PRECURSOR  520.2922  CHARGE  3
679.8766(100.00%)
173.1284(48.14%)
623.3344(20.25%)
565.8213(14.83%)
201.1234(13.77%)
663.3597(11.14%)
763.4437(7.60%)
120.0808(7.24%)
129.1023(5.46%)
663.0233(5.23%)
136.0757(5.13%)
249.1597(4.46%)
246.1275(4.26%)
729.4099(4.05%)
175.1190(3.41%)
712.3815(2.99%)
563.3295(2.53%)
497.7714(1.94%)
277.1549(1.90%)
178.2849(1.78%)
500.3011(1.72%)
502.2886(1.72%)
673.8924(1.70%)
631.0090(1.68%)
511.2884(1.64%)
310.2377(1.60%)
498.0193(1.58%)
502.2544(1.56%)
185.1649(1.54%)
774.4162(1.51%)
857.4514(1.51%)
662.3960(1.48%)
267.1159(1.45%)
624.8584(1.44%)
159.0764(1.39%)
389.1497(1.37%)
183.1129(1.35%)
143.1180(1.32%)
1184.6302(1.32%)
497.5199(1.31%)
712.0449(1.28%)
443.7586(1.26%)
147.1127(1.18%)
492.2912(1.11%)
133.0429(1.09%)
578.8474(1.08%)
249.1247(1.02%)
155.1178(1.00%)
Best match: TVLDMLIRDVVER
How sure: secure, 99%
Modifications: none; Chemical formula: C67H119N19O21S; Error: -0.1 ppm; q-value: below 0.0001
What each peak is:
173.1284 a2
175.1190 y1
183.1129 b2-H2O
201.1234 b2
443.7586 y7++
500.3011 y8++
565.8213 y9++
623.3344 y10++
679.8766 y11++
729.4099 y12++

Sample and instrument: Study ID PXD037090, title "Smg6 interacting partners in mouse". Biological source: Mus musculus. The study asks how the NMD endonuclease SMG6 acts in male germ cells and whether it links to the chromatoid body and the piRNA pathway. Testis lysates from adult mice were immunoprecipitated with anti-SMG6, anti-SMG7 or rabbit IgG control, and the bound proteins were identified by mass spectrometry. The sample: material: chromatoid body from testis; genotype: Smg6 germ-cell conditional knockout (Ngn3-Cre); extract: DDX4 immunoprecipitation (chromatoid body isolation). The peptides come from proteins digested with trypsin. The measurements used LTQ Orbitrap Elite as the mass spectrometer and HCD for fragmentation.